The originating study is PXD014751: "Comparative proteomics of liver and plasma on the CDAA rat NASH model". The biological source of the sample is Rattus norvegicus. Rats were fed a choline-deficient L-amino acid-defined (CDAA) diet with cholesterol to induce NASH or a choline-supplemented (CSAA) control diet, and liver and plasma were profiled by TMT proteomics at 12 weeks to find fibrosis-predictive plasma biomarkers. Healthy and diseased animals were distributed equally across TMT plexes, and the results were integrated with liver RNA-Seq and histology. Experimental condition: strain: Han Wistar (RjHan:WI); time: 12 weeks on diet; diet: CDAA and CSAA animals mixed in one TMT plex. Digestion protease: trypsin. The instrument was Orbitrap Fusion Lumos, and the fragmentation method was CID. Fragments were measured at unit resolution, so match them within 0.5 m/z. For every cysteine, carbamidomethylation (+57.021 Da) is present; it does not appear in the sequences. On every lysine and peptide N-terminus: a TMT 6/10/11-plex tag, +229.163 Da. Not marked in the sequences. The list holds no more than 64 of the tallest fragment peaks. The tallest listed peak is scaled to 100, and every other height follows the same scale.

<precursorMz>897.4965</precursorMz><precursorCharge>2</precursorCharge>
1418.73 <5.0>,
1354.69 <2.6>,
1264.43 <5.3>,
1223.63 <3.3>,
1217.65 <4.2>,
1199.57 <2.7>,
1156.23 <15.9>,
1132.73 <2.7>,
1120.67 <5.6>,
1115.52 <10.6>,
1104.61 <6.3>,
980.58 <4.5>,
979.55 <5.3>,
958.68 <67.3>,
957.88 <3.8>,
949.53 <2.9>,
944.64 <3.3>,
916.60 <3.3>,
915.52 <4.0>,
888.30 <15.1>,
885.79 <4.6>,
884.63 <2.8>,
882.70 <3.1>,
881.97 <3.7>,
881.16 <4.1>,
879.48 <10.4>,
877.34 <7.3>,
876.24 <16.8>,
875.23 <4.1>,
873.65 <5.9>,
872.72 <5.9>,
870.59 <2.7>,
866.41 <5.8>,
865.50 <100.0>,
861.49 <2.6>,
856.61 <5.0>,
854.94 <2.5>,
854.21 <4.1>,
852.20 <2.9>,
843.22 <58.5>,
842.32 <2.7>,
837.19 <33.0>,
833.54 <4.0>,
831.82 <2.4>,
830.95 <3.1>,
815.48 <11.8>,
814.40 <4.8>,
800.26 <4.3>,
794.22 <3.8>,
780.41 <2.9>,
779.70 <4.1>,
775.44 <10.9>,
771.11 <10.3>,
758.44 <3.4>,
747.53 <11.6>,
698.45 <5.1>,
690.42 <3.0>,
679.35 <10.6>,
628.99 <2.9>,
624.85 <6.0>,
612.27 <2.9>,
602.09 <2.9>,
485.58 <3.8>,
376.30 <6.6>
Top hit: M(+15.99)SILGMTPGLGDK (confidence 0.70)
Measured neutral mass: 1792.978 Da
Annotation: [(888.30, "p-H2O++"), (815.48, "y6"), (747.53, "b5"), (1115.52, "b9-H2O"), (376.30, "y1"), (1104.61, "y9"), (979.55, "b7"), (1418.73, "b12"), (1217.65, "y10"), (690.42, "b4")]